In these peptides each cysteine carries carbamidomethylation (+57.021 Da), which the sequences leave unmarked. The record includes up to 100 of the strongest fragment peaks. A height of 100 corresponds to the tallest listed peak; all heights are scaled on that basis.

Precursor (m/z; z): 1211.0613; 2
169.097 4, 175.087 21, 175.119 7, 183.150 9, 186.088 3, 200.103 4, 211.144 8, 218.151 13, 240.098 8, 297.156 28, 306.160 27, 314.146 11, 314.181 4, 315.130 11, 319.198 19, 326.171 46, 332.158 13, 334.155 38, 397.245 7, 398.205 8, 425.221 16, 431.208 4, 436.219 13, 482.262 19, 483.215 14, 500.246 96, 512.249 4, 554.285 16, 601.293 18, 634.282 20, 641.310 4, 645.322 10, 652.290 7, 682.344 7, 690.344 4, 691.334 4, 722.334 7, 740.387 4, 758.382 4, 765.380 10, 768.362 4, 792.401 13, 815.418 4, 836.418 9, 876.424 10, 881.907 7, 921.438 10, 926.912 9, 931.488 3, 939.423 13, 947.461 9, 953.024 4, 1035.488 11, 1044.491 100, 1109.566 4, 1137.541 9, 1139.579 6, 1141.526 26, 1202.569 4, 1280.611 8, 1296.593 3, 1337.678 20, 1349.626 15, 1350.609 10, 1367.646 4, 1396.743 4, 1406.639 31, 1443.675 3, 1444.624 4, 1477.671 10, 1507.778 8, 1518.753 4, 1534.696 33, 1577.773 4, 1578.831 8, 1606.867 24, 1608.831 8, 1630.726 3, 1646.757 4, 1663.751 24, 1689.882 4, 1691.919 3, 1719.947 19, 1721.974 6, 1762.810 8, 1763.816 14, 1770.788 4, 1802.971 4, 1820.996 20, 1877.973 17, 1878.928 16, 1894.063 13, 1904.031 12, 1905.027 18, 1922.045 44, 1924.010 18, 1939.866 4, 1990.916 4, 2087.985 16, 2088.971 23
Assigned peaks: 186.088: int. GAG, 218.151: y2+, 306.160: a2+, 315.130: int. EGAG, 319.198: y3+, 326.171: int. PLD, 334.155: b2+, 431.208: b3+, 482.262: y4+, 512.249: int. WPLD, 554.285: int. PLDVE, 641.310: b5-H2O+, 645.322: y5+, 740.387: b6-H2O+, 758.382: b6+, 792.401: y6+, 881.907: y16++, 921.438: y7+, 939.423: y17++, 1035.488: y19-H2O++, 1044.491: y19++, 1137.541: y20++, 1141.526: y9+, 1280.611: b12+, 1349.626: y11+, 1406.639: y12+, 1477.671: y13+, 1534.696: y14+, 1663.751: y15+, 1762.810: y16+, 1763.816: y16+ isotope, 1939.866: b17+, 1990.916: y18+, 2087.985: y19+
Leading candidate: FWPLDVEGAGHAGYEFYYTAK
P(correct): 0.99
Other candidates: none
Elemental formula: C117H153N25O32
Monoisotopic mass: 2420.1113 Da
Error: -1.4 ppm

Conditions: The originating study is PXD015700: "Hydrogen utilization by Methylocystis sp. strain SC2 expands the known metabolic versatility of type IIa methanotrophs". Sample source (organism): Methylocystis hydrogenophila. Conditions of this sample: strain: SC2; material: cells. Peptides were generated by digestion with trypsin. The mass spectrometer was Q Exactive.